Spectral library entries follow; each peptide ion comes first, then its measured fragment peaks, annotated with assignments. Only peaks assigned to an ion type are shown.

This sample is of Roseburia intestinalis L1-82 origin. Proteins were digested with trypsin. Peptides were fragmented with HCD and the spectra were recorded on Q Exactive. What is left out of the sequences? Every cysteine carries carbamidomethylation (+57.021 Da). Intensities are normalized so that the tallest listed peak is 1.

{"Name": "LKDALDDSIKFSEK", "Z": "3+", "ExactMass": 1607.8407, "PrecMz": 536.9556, "ions": {"129.102": [1.00, "y1-H2O+"],"684.337": [0.18, "y12++"],"1068.520": [0.16, "y9+"],"510.255": [0.11, "y4+"],"638.350": [0.11, "y5+"],"147.113": [0.11, "y1+"],"130.086": [0.08, "y1-NH3+"],"591.306": [0.08, "y10++"],"363.186": [0.07, "y3+"],"242.186": [0.06, "b2+"],"626.824": [0.06, "y11++"],"953.492": [0.05, "y8+"],"120.081": [0.05, "imm. F"],"748.385": [0.05, "y13++"],"838.466": [0.04, "y7+"],"499.259": [0.04, "y13+++"],"300.155": [0.04, "int DAL"],"477.250": [0.04, "y8++"],"751.433": [0.04, "y6+"],"258.145": [0.03, "y2-H2O+"],"357.212": [0.03, "b3+"],"492.245": [0.03, "y4-H2O+"],"276.155": [0.03, "y2+"],"225.160": [0.03, "b2-NH3+"],"535.266": [0.03, "y9++ 13C"],"419.738": [0.03, "y7++"],"534.762": [0.03, "y9++"],"858.418": [0.03, "b8+"],"1181.601": [0.03, "y10+"],"415.182": [0.02, "int DALD"],"344.145": [0.02, "int LDD"]}}
Conf.: firm, 99%